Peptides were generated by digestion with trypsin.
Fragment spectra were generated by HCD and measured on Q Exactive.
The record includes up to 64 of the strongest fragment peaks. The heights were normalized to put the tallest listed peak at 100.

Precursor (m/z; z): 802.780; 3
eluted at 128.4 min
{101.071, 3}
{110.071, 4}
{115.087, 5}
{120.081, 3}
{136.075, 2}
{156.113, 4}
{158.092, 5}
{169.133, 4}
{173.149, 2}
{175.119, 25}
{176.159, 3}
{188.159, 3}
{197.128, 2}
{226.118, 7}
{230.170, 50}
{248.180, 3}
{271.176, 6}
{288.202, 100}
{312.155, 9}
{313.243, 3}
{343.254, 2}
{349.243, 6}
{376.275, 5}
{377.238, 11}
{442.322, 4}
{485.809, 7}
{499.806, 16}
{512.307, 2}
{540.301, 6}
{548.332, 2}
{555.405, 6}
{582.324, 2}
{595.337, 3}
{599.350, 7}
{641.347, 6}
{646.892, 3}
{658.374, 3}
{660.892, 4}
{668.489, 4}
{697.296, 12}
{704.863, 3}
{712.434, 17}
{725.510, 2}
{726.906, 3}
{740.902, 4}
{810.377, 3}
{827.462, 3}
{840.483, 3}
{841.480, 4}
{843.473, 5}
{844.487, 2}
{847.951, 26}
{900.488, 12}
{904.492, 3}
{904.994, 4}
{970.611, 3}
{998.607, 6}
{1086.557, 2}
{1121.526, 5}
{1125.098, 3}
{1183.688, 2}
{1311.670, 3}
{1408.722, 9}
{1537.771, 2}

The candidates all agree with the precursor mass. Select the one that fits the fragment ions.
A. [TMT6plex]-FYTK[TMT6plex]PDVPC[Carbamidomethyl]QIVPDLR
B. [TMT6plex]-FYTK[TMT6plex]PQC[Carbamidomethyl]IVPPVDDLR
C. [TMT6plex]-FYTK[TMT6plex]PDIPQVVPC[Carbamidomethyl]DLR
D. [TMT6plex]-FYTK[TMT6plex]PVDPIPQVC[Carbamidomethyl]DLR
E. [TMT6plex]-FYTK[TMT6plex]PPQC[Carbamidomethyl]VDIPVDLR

E. Matching the b and y ions to the spectrum gives 16 for A, 11 for B, 11 for C, 11 for D and 19 for E.

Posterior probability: 0.99
Annotation: 101.071 imm(Q) | 120.081 imm(F) | 136.075 imm(Y) | 158.092 y1-NH3 | 169.133 PV-CO internal | 175.119 y1 | 197.128 PV internal | 226.118 PQ internal | 230.170 cleaved tag | 271.176 y2-NH3 | 288.202 y2 | 312.155 PVD internal | 349.243 a1 | 377.238 b1 | 499.806 b4++ | 512.307 a2 | 540.301 b2 | 548.332 b5++ | 582.324 y5-NH3 | 599.350 y5 | 641.347 b3 | 660.892 b7++ | 697.296 PPQC[Carbamidomethyl]VD internal | 704.863 y12++ | 712.434 y6 | 740.902 b8++ | 827.462 y7 | 847.951 b10++ | 904.492 b11++ | 904.994 b11++ isotope | 970.611 a4 | 998.607 b4 | 1086.557 y9 | 1311.670 y11 | 1408.722 y12
Looks chimeric with: [TMT6plex]-LVILGSGQEGPQVGPSAAQTLR/3 at m/z 803.12, with 442.322 b2 | 555.405 b3 | 668.489 b4 | 725.510 b5 | 843.473 y8 | 900.488 y9 | 1183.688 b10